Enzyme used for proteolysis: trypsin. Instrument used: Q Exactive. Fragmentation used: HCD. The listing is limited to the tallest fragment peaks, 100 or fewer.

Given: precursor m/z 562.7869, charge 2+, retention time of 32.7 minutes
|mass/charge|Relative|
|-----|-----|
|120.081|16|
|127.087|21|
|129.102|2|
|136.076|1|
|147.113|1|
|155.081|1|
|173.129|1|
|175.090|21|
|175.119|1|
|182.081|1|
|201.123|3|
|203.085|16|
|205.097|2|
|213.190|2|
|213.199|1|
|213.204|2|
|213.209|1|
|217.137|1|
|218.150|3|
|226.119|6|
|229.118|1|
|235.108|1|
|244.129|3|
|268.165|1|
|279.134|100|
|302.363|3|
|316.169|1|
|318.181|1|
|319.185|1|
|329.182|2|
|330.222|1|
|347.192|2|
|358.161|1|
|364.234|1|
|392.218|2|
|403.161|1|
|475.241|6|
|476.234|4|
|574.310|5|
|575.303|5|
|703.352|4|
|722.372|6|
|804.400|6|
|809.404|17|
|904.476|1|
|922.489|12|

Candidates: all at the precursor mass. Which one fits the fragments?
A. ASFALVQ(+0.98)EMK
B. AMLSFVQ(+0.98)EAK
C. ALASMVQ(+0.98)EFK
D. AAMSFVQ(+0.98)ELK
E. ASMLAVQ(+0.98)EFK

Candidate B, AMLSFVQ(+0.98)EAK. Matched b and y ions: 1 for A, 10 for B, 1 for C, 1 for D and 2 for E.

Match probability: 99%
Assignments: 120.081 Imm-F, 129.102 y1-H2O, 147.113 y1, 175.090 a2, 201.123 y2-NH3, 203.085 b2, 218.150 y2, 316.169 b3, 329.182 y3-H2O, 347.192 y3, 358.161 int. VQ(+0.98)E, 476.234 y4, 575.303 y5, 722.372 y6, 809.404 y7, 904.476 y8-H2O, 922.489 y8